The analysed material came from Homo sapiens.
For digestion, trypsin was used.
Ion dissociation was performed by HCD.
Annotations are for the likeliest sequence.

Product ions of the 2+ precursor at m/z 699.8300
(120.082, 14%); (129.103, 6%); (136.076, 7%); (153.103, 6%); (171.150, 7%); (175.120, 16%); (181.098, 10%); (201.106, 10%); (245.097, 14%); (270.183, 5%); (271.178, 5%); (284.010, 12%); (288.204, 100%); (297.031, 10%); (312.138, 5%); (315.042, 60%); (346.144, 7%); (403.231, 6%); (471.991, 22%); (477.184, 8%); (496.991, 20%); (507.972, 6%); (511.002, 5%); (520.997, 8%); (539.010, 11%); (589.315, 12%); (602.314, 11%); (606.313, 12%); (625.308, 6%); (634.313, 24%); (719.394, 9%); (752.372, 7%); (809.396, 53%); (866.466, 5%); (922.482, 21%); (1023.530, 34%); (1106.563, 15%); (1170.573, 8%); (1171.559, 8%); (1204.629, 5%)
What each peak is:
175.120 → y1+ +R
288.204 → y2+ +I
403.231 → y3+ +D
589.315 → y4+ +W
752.372 → y5+ +Y
809.396 → y6+ +G
922.482 → y7+ +L
1023.530 → y8+ +T
1170.573 → y9+ +M[Oxidation]
634.313 → y10++ +P
477.184 → b4+
271.178 → y2-NH3+
1106.563 → y9-CH4SO+
602.314 → y10-CH4SO++
625.308 → y10-H2O++
312.138 → b3-CH4SO+
201.106 → a2+
245.097 → internal PM[Oxidation]
346.144 → internal PM[Oxidation]T
136.076 → immonium Y
Peptide matches: {"MPM[Oxidation]TLGYWDIR": "80%", "M[Oxidation]PMTLGYWDIR": "10%"}
The peaks do not settle the modification site.
Protein: Glutathione S-transferase Mu 5 (GSTM5, P46439); Residues: 1-11; Species: Homo sapiens